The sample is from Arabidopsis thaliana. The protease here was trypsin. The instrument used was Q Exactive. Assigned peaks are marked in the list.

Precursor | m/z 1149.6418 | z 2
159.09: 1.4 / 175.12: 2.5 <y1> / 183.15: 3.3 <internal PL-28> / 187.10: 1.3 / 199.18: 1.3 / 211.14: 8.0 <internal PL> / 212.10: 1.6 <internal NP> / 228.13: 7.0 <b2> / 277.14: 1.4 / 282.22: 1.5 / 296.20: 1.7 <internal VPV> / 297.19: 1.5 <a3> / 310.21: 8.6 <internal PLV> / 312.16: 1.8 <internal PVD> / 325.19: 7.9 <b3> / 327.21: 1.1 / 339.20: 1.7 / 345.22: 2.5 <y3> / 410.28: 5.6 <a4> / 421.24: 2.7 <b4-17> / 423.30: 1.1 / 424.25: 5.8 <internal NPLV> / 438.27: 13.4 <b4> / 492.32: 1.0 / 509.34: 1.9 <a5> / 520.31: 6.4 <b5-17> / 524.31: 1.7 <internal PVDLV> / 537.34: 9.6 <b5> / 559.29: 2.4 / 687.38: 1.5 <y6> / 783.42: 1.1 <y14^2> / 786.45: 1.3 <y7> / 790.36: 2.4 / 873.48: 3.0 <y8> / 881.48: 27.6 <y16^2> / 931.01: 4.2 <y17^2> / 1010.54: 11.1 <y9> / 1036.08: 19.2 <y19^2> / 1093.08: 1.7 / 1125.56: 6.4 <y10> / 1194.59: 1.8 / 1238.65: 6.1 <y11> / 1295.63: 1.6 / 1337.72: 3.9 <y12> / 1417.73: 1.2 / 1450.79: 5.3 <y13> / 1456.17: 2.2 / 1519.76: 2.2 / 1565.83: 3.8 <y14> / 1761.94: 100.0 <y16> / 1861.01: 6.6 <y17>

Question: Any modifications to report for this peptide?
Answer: Negative.

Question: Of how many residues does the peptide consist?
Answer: 21 residues.

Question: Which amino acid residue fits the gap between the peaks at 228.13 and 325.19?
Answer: Measured gap 97.06 versus residue mass 97.05: a match to proline (P).

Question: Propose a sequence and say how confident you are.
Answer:
1. INPLVPVDLVIDHSVQVDVAR, probability 99%

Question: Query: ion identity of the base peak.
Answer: Peak at m/z 1761.94, assigned y16: the last 16 residues (PVDLVIDHSVQVDVAR), charge 1+.